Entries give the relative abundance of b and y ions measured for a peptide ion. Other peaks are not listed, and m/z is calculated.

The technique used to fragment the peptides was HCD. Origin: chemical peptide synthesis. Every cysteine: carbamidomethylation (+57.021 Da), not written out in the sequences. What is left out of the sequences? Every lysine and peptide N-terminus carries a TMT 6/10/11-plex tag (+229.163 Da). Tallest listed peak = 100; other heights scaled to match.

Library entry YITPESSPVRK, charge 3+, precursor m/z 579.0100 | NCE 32
#1 393.234 / 17% b1
#2 451.785 / 100% y6(2+)
#3 564.832 / 17% y8(2+)
#4 607.365 / 33% b3
#5 615.356 / 17% y9(2+)
#6 671.898 / 33% y10(2+)
#7 833.461 / 33% b5

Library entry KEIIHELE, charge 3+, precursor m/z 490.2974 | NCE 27
#1 148.060 / 21% y1
#2 261.145 / 33% y2
#3 358.739 / 5% b2(2+)
#4 390.187 / 3% y3
#5 415.281 / 15% b3(2+)
#6 471.823 / 80% b4(2+)
#7 527.246 / 3% y4
#8 540.352 / 100% b5(2+)
#9 604.874 / 100% b6(2+)
#10 661.416 / 5% b7(2+)
#11 942.639 / 3% b4

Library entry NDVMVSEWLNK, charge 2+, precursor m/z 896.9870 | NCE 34
#1 344.213 / 21% b1
#2 376.276 / 39% y1
#3 459.240 / 100% b2
#4 490.319 / 41% y2
#5 558.308 / 39% b3
#6 603.403 / 22% y3
#7 689.349 / 42% b4
#8 788.417 / 28% b5
#9 789.482 / 21% y4
#10 875.449 / 10% b6
#11 918.525 / 7% y5
#12 1004.492 / 17% b7
#13 1005.557 / 25% y6
#14 1104.625 / 9% y7
#15 1190.571 / 9% b8
#16 1235.666 / 11% y8
#17 1303.655 / 6% b9
#18 1334.734 / 7% y9
#19 1417.698 / 2% b10
#20 1449.761 / 2% y10

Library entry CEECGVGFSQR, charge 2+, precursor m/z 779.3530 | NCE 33
#1 175.119 / 100% y1
#2 303.178 / 10% y2
#3 390.210 / 70% y3
#4 519.243 / 58% b2
#5 537.278 / 11% y4
#6 594.299 / 35% y5
#7 648.286 / 43% b3
#8 693.368 / 9% y6
#9 750.389 / 27% y7
#10 808.317 / 31% b4
#11 865.338 / 61% b5
#12 910.420 / 40% y8
#13 964.407 / 60% b6
#14 1021.428 / 58% b7
#15 1039.463 / 40% y9
#16 1168.505 / 63% y10
#17 1255.528 / 13% b9
#18 1383.587 / 17% b10

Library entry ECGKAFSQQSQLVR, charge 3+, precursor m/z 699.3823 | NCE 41
#1 175.119 / 100% y1
#2 274.187 / 9% y2
#3 359.213 / 40% b1
#4 387.271 / 8% y3
#5 467.265 / 17% b4(2+)
#6 502.784 / 26% b5(2+)
#7 515.330 / 6% y4
#8 519.243 / 8% b2
#9 576.318 / 18% b6(2+)
#10 602.362 / 11% y5
#11 619.834 / 13% b7(2+)
#12 683.863 / 16% b8(2+)
#13 730.421 / 9% y6
#14 747.892 / 8% b9(2+)
#15 791.408 / 9% b10(2+)
#16 855.438 / 3% b11(2+)
#17 858.479 / 6% y7
#18 945.511 / 16% y8
#19 961.514 / 5% b13(2+)
#20 1092.580 / 9% y9
#21 1163.617 / 13% y10
#22 1581.810 / 5% b10